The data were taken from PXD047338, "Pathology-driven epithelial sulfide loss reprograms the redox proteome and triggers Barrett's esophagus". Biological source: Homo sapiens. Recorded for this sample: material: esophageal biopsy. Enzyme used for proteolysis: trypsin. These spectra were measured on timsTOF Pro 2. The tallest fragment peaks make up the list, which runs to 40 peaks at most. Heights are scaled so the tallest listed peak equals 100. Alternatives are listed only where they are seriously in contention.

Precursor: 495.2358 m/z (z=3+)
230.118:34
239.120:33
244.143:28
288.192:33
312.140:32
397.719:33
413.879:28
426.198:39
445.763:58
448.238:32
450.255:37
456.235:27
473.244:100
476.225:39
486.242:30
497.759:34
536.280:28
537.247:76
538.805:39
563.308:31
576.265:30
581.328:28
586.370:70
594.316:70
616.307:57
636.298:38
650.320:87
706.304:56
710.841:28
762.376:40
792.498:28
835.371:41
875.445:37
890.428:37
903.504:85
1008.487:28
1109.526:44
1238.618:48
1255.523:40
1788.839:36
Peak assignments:
244.143  y2-H2O+
473.244  y4-CH4SO+
476.225  b5+
537.247  y4+
650.320  y5+
706.304  b7+
1008.487  y8+
Matches:
1. [-18.0106]-EVAGHTEQLQM[+15.9949]SR, 40%